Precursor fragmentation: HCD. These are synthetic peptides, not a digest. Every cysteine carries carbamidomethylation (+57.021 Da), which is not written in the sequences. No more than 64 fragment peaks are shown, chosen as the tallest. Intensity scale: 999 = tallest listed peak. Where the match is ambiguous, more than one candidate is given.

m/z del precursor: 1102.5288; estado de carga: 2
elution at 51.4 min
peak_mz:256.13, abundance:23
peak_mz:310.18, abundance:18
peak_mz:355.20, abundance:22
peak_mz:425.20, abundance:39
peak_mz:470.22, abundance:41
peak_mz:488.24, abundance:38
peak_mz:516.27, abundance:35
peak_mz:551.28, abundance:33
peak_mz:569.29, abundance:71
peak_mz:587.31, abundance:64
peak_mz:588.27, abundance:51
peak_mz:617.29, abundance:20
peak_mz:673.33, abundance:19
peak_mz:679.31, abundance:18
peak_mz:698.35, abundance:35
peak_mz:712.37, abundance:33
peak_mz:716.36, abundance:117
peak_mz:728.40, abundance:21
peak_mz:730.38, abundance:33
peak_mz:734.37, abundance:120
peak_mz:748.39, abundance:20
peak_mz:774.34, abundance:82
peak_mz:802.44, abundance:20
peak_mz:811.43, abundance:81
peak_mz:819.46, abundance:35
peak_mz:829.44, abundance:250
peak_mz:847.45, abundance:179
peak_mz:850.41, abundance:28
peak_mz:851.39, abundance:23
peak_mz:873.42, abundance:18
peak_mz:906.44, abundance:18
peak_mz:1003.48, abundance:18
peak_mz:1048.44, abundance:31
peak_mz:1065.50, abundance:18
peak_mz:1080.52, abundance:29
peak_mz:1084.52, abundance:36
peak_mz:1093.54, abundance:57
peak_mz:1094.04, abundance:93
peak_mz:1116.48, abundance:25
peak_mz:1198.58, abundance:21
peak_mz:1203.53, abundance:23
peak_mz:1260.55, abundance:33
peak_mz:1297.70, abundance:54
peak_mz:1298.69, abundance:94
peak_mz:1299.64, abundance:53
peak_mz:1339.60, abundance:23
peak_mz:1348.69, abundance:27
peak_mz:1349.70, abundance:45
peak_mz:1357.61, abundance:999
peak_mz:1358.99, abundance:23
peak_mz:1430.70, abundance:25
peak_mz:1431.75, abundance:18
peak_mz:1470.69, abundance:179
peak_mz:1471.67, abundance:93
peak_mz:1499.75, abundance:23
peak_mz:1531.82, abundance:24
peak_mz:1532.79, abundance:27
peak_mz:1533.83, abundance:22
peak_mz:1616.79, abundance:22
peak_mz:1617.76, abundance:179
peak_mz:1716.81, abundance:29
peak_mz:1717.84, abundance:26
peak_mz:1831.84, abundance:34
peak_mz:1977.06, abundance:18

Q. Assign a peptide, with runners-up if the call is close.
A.
* ATTVDVFLPGSNEVWYDYK (prob. 0.99)

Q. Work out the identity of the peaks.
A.
256.13: b3-H2O+
310.18: y2+
355.20: b4-H2O+
425.20: y3+
470.22: b5-H2O+
488.24: b5+
569.29: b6-H2O+
587.31: b6+
588.27: y4+
679.31: y11++
716.36: b7-H2O+
734.37: b7+
774.34: y5+
819.46: a8+
829.44: b8-H2O+
847.45: b8+
850.41: y14-NH3++
873.42: y6+
1093.54: parent-H2O++
1094.04: parent-NH3++
1116.48: y8+
1203.53: y9+
1260.55: y10+
1339.60: y11-H2O+
1357.61: y11+
1430.70: b14+
1470.69: y12+
1616.79: b15+
1617.76: y13+
1716.81: y14+
1831.84: y15+

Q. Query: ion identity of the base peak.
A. The annotation at m/z 1357.61 is y11+, which stands for the last 11 residues (PGSNEVWYDYK), charge 1+.

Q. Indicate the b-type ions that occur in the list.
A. b5, b6, b7, b8, b14 and b15.

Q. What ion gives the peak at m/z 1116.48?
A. The peak at m/z 1116.48 is assigned to y8+, which represents the last 8 residues (NEVWYDYK), charge 1+.

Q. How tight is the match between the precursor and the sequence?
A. Theoretical m/z 1102.5310; mass error -2.0 ppm.